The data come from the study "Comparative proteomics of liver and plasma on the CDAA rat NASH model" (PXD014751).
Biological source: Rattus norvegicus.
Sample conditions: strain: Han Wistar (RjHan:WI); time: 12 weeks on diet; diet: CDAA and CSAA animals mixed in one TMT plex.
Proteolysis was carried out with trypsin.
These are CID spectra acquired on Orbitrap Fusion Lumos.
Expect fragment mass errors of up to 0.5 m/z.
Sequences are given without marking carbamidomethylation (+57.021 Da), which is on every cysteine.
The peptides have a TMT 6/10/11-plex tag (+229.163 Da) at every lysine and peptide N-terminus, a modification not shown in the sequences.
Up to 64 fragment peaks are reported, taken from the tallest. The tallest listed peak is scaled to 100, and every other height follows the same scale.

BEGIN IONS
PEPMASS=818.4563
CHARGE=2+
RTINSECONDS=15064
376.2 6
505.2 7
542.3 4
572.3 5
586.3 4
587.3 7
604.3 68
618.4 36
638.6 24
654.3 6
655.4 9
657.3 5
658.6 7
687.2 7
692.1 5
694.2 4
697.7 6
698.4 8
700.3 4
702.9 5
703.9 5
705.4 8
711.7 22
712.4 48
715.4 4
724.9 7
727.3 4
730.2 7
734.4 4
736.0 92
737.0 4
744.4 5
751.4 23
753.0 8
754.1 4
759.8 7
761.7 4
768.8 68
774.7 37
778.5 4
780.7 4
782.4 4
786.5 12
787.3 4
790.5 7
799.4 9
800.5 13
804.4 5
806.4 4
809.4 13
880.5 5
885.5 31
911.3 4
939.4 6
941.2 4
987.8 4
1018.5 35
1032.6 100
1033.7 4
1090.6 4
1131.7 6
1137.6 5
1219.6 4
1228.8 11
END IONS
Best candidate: QFLPVAFPVGNAF
Match confidence: 99%
Mods: only the fixed ones
Formula: C78[13C]4H119N16[15N]O18
Theoretical neutral mass: 1634.9024 Da
Mass error: -2.6 ppm
Explained intensity: 42%
Species: Rattus norvegicus
Cleavage: one end was not made by the enzyme
Order not fixed by the main ion series: Q1-F2, V5-A6, P8-V9, G10-F13
Fragment annotation: 1032.6 is b7; 604.3 is y6; 618.4 is b3; 1018.5 is y10; 885.5 is b6; 751.4 is y7; 809.4 is p-H2O++; 786.5 is a5; 1228.8 is b9; 698.4 is b4-NH3; 505.2 is b2; 587.3 is y6-NH3; 1131.7 is y11; 1033.7 is b7 13C; 734.4 is y7-NH3; 586.3 is y6-H2O; 715.4 is b4